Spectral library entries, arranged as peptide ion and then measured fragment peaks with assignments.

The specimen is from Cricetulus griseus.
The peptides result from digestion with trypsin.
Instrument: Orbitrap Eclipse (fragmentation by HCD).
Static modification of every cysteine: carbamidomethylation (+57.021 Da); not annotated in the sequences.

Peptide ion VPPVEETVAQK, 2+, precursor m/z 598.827
* [549.294, 999] "y10(2+)"
* [1000.528, 588] "y9"
* [169.133, 283] "a2"
* [694.332, 234]
* [555.782, 227]
* [129.102, 224] "y1-18"
* [197.128, 217] "b2"
* [744.365, 201]
* [815.878, 199]
* [637.314, 172]
* [758.364, 143]
* [136.075, 140]
* [623.316, 122]
* [500.768, 113] "y9(2+)"
* [812.430, 110]
* [1069.564, 106]
* [175.119, 92]
* [147.112, 83] "y1"
* [483.308, 83]
* [815.383, 75]
* [166.086, 70]
* [544.264, 63]
* [486.254, 63]
* [590.324, 61]
* [804.406, 61] "y7"
* [680.337, 60]
* [200.102, 59] "int AQ"
* [234.637, 55]
* [581.295, 51]
* [645.829, 51]
* [807.376, 50]
* [211.144, 49]
* [580.282, 48]
* [413.227, 48]
* [649.367, 47]
* [801.386, 46]
* [1012.535, 45]
* [183.149, 42]
* [505.912, 42]
* [903.469, 41] "y8"
* [130.086, 39] "y1-17"
* [263.103, 38]
* [996.434, 36]
* [897.371, 35]
* [549.406, 33]
* [911.488, 32]
* [589.788, 32]
* [726.355, 31]
* [534.274, 31]
* [346.207, 31] "y3"
* [823.414, 31]
* [258.143, 30] "y2-17"
* [750.301, 30]
* [951.478, 30]
* [549.184, 29]
* [685.818, 29]
* [201.123, 29] "int TV"
* [536.279, 28]
* [482.311, 28]
* [186.124, 28]
* [207.113, 27]
* [844.409, 26]
* [305.159, 26]
* [921.456, 25]
Estimated probability: 0.99

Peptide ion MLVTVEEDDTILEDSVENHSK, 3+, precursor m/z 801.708
* [217.136, 999] "a2"
* [245.131, 677] "b2"
* [688.795, 604]
* [1158.544, 467] "y10 iso1"
* [1157.543, 452] "y10"
* [998.470, 360]
* [1044.459, 331] "y9"
* [201.122, 280]
* [752.867, 264]
* [688.292, 253]
* [997.984, 247]
* [1045.450, 226]
* [689.283, 212]
* [1030.968, 201]
* [915.417, 187] "y8"
* [173.129, 187]
* [172.115, 186]
* [829.391, 176]
* [1080.504, 163]
* [930.908, 159] "y16(2+) iso1"
* [1376.578, 145]
* [1015.543, 139]
* [1271.633, 134] "y11 iso1"
* [219.149, 126]
* [427.239, 123] "b4-18"
* [980.455, 123]
* [1091.538, 118]
* [344.199, 114] "b3"
* [904.432, 113]
* [614.291, 113] "y5"
* [1270.620, 111] "y11"
* [203.121, 110]
* [1243.578, 103]
* [930.408, 102] "y16(2+)"
* [1140.536, 97]
* [1407.664, 93]
* [247.143, 91]
* [485.246, 91] "y4"
* [1090.552, 89]
* [1086.544, 89]
* [1361.692, 87]
* [1602.725, 83]
* [1055.489, 77]
* [989.474, 77]
* [1046.475, 77]
* [282.182, 77]
* [665.653, 76]
* [1120.012, 75] "b20-18(2+)"
* [371.205, 75] "y3"
* [1030.469, 75] "y18(2+)"
* [229.118, 74]
* [1141.524, 72]
* [681.352, 71]
* [1027.433, 70] "y9-17"
* [866.399, 70]
* [213.160, 70]
* [516.201, 68]
* [1372.672, 68]
* [231.115, 67]
* [330.168, 67] "int TVE"
* [1089.547, 65]
* [829.059, 65]
* [885.427, 64]
* [1292.647, 64]
Estimated probability: 0.99

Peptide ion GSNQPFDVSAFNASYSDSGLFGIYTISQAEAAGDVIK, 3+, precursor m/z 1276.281
* [1088.553, 999] "y11"
* [1465.750, 834] "y14"
* [1302.682, 469] "y13"
* [1635.860, 401] "y16"
* [873.462, 345] "y9"
* [845.373, 317] "b8"
* [673.384, 276] "y7"
* [1201.636, 257] "y12"
* [802.427, 256] "y8"
* [531.313, 239] "y5"
* [1001.513, 215] "y10"
* [1782.899, 213] "y17"
* [387.161, 210] "b4"
* [602.357, 199] "y6"
* [827.362, 140] "b8-18"
* [1150.509, 131] "b11"
* [1003.452, 115] "b10"
* [1831.811, 99]
* [1832.840, 91] "y35-18(2+)"
* [746.311, 90] "b7"
* [1182.546, 88]
* [1090.542, 83]
* [1404.620, 81] "b14-18"
* [360.151, 81] "int PFD"
* [1335.606, 80] "b13"
* [276.130, 78]
* [1163.523, 75]
* [1447.712, 75]
* [985.449, 74] "b10-18"
* [359.267, 74] "y3"
* [828.356, 73] "b8-17"
* [417.213, 72]
* [1264.546, 71] "b12"
* [1070.526, 69]
* [1569.713, 67]
* [1042.466, 67]
* [274.121, 65]
* [932.410, 63] "b9"
* [1423.624, 62]
* [370.134, 61] "b4-17"
* [1788.777, 60]
* [1578.837, 60] "y15"
* [986.415, 59] "b10-17"
* [1952.988, 59]
* [950.439, 57]
* [1200.501, 57]
* [474.291, 57] "y4"
* [631.280, 56] "b6"
* [914.398, 55] "b9-18"
* [1132.519, 53] "b11-18"
* [880.425, 52]
* [810.348, 51]
* [777.368, 50]
* [607.286, 48]
* [729.286, 48] "b7-17"
* [571.262, 45]
* [318.184, 44]
* [419.147, 44]
* [538.489, 44]
Estimated probability: 0.90

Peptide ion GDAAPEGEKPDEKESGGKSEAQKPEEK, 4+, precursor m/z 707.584
* [838.407, 999] "y23(3+)"
* [629.304, 452]
* [244.092, 383] "b3"
* [629.556, 261]
* [629.057, 242]
* [315.130, 101] "b4"
* [763.034, 95] "y21(3+)"
* [287.135, 91] "a4"
* [862.420, 90] "y24(3+) iso1"
* [832.405, 89]
* [986.980, 73] "y18(2+)"
* [647.063, 71] "y24(4+) iso1"
* [646.813, 68] "y24(4+)"
* [806.388, 60]
* [885.760, 54] "y25(3+)"
* [581.964, 54]
* [752.375, 53] "y14(2+)"
* [502.253, 52] "y4"
* [587.623, 48] "y16(3+)"
* [413.165, 46] "int PEGE"
* [1045.513, 44] "y9"
* [227.102, 44] "int PE"
* [862.088, 44] "y24(3+)"
* [270.108, 43]
* [703.329, 43] "p-17(4+)"
* [790.035, 40]
* [269.123, 40]
* [734.849, 39]
* [829.429, 38] "y7"
* [1006.478, 38]
* [541.255, 37]
* [1067.468, 36] "b11"
* [747.026, 36]
* [763.718, 36]
* [216.097, 35] "a3"
* [806.044, 35] "y22(3+)"
* [630.342, 34] "y5"
* [1119.533, 33]
* [624.803, 33]
* [276.155, 32] "y2"
* [795.707, 32]
* [664.571, 31] "y25(4+)"
* [687.837, 31] "y13(2+)"
* [581.617, 31]
* [842.896, 30]
* [727.835, 29]
* [800.369, 29]
* [605.789, 27]
* [300.765, 23]
* [205.733, 20]
Estimated probability: 0.99